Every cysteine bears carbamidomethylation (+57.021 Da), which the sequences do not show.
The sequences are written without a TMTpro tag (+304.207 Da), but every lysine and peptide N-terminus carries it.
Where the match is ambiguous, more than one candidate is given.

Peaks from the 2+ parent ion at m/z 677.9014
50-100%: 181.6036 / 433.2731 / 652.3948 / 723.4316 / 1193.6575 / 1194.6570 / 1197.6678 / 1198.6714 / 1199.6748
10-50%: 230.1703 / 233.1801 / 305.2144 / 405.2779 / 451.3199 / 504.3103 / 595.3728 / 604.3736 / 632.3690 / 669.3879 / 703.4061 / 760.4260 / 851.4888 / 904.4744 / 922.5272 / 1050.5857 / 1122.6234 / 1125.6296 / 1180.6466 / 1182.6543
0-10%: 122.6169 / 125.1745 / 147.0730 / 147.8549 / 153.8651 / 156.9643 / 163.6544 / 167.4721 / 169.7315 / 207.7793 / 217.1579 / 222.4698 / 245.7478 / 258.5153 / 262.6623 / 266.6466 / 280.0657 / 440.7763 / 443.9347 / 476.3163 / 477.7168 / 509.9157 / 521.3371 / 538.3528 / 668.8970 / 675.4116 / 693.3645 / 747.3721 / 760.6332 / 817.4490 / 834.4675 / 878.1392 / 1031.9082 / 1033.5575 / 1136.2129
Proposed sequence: QAQAGGSK - 99%
Calculated mass: 1353.7862 Da; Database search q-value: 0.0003; Protein match: Zinc finger CCCH domain-containing protein 15 (Zc3h15, Q3TIV5); Species: Mus musculus; Measured neutral mass: 1353.788 Da; Order taken from the database: none
Explained peaks: 305.2144 is cleaved tag; 405.2779 is a1; 433.2731 is b1; 451.3199 is y1; 476.3163 is a2; 504.3103 is b2; 538.3528 is y2; 595.3728 is y3; 604.3736 is a3; 632.3690 is b3; 652.3948 is y4; 668.8970 is parent-18^2; 669.3879 is parent-17^2; 675.4116 is a4; 703.4061 is b4; 723.4316 is y5; 760.4260 is b5; 817.4490 is b6; 834.4675 is y6-17; 851.4888 is y6; 904.4744 is b7; 922.5272 is y7

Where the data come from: This one is from Mus musculus. The sample: multiplex: pooled TMTpro-16plex channels of mixed experimental conditions. The sample was digested using trypsin. Run on Orbitrap Eclipse, fragmented with HCD.